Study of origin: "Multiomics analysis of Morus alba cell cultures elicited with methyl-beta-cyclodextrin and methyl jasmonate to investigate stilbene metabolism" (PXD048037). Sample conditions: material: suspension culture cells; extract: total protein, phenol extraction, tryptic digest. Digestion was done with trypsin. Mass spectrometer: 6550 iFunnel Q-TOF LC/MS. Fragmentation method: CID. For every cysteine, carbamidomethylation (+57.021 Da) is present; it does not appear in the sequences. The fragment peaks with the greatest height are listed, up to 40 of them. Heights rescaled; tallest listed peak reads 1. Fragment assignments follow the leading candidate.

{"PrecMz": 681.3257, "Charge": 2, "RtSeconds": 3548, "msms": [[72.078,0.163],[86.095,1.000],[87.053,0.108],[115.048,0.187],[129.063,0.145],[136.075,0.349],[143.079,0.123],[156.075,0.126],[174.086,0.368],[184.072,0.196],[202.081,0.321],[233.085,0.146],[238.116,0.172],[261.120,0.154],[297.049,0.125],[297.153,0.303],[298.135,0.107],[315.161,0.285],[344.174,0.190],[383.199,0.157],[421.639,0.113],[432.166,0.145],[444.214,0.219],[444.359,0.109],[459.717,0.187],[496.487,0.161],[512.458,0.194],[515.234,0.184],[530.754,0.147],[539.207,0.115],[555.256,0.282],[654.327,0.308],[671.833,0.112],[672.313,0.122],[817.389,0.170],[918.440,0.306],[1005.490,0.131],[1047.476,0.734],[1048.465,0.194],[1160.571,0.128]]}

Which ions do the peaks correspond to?
y(4) (555.256) | y(5) (654.327) | y(6) (817.389) | y(7) (918.440) | y(7)^2 (459.717) | y(8) (1047.476) | y(9) (1160.571) | b(2) (202.081) | b(3) (315.161) | b(4) (444.214) | y(8)-H2O^2 (515.234) | b(2)-H2O (184.072) | b(3)-H2O (297.153) | b(3)-NH3 (298.135) | a(2) (174.086) | precursor-H2O^2 (672.313) | immonium V (72.078) | immonium L/I (86.095) | immonium Y (136.075)

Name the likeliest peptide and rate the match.
NSLETYVYNMK
Match probability: 99%

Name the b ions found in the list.
b2, b3 and b4.